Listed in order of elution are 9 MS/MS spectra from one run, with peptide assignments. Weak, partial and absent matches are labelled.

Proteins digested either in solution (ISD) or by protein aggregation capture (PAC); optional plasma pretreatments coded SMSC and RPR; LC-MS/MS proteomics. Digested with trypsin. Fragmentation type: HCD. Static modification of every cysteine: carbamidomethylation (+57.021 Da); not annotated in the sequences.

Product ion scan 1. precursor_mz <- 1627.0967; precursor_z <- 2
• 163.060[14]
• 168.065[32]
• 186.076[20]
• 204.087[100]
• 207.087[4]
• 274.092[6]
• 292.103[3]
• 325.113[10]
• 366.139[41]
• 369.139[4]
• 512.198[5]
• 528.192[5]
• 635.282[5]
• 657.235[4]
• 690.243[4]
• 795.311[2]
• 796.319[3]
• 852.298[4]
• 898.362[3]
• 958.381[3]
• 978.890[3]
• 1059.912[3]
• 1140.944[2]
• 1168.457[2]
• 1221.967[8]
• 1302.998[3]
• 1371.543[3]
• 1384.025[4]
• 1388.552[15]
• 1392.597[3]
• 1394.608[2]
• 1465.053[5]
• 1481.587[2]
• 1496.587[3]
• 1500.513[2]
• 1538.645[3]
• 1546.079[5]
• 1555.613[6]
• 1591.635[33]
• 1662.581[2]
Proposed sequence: NSTGAYCGMGENK plus an N-glycan near 1865 Da; its composition is open
Certainty: 90%
Peaks accounted for: [(168.065, "HexNAc-2H2O"), (186.076, "HexNAc-H2O"), (204.087, "HexNAc"), (366.139, "HexHexNAc"), (528.192, "Hex2HexNAc"), (635.282, "y6"), (795.311, "y7"), (796.319, "Y1^2"), (958.381, "y8"), (978.890, "Y3^2"), (1059.912, "Y4^2"), (1140.944, "Y5^2"), (1388.552, "Y0"), (1591.635, "Y1")]

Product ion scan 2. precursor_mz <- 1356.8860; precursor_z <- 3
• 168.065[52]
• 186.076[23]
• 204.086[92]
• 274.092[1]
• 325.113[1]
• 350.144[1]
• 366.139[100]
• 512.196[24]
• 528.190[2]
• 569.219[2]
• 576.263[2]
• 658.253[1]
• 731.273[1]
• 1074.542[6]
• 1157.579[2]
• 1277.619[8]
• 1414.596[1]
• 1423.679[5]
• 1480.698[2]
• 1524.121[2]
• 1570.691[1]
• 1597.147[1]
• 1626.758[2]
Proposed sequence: unassigned

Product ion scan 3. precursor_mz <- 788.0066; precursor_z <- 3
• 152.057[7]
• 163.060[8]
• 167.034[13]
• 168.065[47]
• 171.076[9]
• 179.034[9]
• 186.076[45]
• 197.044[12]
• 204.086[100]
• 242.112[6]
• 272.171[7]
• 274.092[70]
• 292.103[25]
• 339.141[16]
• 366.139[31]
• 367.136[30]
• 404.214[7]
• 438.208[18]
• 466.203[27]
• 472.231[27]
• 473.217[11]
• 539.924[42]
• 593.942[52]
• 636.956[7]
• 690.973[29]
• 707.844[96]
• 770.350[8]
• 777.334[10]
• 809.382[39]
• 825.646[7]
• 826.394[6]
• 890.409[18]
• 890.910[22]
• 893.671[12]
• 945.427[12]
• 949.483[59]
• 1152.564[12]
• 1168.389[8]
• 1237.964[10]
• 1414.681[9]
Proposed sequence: not identified

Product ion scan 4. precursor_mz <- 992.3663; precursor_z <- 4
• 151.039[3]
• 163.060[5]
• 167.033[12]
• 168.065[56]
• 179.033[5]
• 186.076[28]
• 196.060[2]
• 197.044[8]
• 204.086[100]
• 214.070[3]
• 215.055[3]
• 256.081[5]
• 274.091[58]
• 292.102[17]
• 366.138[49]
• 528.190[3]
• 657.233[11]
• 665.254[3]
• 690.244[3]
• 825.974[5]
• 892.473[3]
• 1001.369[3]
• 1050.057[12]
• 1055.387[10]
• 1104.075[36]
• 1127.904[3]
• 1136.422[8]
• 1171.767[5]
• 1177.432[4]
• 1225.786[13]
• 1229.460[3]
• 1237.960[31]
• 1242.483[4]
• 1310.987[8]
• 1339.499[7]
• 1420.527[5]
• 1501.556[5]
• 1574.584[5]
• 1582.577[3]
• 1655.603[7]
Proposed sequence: no reliable match

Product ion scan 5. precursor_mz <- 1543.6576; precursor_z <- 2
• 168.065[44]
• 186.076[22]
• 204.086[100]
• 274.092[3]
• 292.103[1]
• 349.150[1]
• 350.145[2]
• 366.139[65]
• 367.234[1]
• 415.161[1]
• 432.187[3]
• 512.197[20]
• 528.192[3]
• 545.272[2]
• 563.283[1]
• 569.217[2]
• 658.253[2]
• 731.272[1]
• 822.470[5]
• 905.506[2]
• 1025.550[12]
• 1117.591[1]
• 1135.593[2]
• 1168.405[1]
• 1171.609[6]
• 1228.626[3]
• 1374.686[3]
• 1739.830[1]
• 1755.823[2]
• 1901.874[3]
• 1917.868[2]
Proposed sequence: AN(+2262.81)YTILK with an M+1 precursor
Certainty: 90%
Peaks accounted for: [(168.065, "HexNAc-2H2O"), (186.076, "HexNAc-H2O"), (204.086, "HexNAc"), (274.092, "NeuAc-H2O"), (292.103, "NeuAc"), (349.150, "b3"), (366.139, "HexHexNAc"), (432.187, "b4-18"), (512.197, "HexHexNAcFuc"), (528.192, "Hex2HexNAc"), (545.272, "b5-18"), (563.283, "b5"), (822.470, "Y0"), (1025.550, "Y1"), (1171.609, "Y1+Fuc"), (1228.626, "Y2"), (1374.686, "Y2+Fuc")]

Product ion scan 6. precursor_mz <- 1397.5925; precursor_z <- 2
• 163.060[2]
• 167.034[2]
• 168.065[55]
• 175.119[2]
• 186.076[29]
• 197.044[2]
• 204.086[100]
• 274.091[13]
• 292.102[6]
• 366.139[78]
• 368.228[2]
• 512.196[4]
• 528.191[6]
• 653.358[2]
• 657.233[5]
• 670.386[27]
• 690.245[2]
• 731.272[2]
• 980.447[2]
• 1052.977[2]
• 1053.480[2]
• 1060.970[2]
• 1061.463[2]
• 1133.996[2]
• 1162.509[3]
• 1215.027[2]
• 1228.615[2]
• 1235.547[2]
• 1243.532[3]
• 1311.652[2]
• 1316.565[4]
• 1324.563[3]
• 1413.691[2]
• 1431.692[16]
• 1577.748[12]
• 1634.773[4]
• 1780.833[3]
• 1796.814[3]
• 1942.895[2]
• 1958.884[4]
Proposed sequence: ENISDPTSPLR carrying about 1566 Da of N-glycan of unsettled composition
Certainty: 90%
Peaks accounted for: [(168.065, "HexNAc-2H2O"), (175.119, "y1"), (186.076, "HexNAc-H2O"), (204.086, "HexNAc"), (366.139, "HexHexNAc"), (368.228, "y3-17"), (512.196, "HexHexNAcFuc"), (528.191, "Hex2HexNAc"), (653.358, "y6-17"), (670.386, "y6"), (1060.970, "Y5^2"), (1061.463, "Y5^2+i"), (1228.615, "Y0"), (1431.692, "Y1"), (1577.748, "Y1+Fuc"), (1634.773, "Y2"), (1780.833, "Y2+Fuc"), (1796.814, "Y3"), (1958.884, "Y4")]

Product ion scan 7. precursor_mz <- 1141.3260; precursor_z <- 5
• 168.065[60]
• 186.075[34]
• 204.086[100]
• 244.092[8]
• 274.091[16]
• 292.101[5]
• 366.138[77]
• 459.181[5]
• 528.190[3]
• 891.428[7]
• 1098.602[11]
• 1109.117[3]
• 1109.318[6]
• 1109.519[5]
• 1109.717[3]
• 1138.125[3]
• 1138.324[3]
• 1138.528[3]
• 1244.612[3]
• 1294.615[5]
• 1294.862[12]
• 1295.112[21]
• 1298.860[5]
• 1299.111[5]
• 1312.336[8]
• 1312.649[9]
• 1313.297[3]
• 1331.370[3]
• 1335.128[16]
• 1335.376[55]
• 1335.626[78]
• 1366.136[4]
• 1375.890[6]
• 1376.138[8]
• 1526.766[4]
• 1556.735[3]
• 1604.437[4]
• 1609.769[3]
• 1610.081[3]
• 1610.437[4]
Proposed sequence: none found

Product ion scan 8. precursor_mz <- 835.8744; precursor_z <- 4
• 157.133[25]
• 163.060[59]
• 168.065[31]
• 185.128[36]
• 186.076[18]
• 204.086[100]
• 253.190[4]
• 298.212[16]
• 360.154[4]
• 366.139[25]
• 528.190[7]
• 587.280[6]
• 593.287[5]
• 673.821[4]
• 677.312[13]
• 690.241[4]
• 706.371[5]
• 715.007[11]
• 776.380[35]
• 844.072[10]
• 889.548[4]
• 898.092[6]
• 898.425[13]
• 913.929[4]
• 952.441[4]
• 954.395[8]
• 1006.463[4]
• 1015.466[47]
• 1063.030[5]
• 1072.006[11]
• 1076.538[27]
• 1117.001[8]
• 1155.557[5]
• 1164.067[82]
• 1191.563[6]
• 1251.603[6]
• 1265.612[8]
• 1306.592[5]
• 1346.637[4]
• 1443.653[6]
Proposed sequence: no confident match

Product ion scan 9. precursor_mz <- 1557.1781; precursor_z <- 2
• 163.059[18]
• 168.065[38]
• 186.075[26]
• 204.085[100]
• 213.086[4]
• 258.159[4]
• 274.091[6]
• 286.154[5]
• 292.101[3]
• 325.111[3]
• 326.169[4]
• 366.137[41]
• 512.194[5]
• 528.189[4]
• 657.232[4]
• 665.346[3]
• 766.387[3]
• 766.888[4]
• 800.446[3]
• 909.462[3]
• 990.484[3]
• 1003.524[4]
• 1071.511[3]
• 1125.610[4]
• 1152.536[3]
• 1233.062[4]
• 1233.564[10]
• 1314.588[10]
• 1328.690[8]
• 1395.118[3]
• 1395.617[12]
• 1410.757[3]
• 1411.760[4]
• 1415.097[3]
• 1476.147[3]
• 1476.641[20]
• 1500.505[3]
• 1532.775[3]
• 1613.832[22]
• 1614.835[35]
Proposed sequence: no peptide assigned